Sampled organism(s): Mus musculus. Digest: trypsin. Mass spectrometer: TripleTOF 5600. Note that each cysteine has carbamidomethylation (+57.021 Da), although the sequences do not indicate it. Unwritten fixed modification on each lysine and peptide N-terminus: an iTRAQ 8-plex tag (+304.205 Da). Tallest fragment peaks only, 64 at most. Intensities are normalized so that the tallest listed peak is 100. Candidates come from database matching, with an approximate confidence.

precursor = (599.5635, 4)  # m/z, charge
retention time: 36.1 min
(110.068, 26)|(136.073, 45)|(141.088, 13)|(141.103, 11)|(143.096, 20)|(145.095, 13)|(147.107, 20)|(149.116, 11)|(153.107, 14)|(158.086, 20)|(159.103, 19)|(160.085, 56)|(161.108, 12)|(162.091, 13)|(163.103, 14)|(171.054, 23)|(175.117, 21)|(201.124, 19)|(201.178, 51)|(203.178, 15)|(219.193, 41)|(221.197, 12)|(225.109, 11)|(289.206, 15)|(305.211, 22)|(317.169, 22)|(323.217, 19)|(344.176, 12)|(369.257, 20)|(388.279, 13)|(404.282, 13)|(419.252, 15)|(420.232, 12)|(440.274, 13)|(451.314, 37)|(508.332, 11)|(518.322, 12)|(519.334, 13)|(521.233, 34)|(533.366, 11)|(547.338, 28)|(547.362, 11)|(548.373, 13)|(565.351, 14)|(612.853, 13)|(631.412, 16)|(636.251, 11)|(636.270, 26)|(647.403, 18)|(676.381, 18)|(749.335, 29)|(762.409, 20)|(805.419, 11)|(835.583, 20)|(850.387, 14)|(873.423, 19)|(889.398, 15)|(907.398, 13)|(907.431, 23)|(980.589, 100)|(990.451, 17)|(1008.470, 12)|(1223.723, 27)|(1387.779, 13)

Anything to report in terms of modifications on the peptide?
No modification to report.

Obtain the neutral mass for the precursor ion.
(m/z − 1.00728) × 4 = 2394.225 Da.

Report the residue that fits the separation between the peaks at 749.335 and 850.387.
Peak-to-peak difference 101.052; matches threonine (T), residue mass 101.048.

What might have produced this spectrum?
1) KGADIMYTGTLDCWR (very strong)

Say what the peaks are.
| m/z | ion |
|---|---|
| 136.07 | Imm-Y |
| 175.12 | y_1 |
| 305.21 | whole tag |
| 344.18 | y_2-NH3 |
| 369.26 | b_1++ |
| 521.23 | y_3 |
| 547.34 | b_5++ |
| 612.85 | b_6++ |
| 636.25 | y_4 |
| 749.34 | y_5 |
| 850.39 | y_6 |
| 889.40 | y_7-H2O |
| 907.40 | y_7 |
| 980.59 | b_4 |
| 990.45 | y_8-H2O |
| 1008.47 | y_8 |
| 1387.78 | b_7 |

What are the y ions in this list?
y1, y3, y4, y5, y6, y7 and y8.

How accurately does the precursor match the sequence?
The calculated m/z equals 599.5644; accordingly, the error equals -1.5 ppm.

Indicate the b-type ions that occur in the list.
b1, b4, b5, b6 and b7.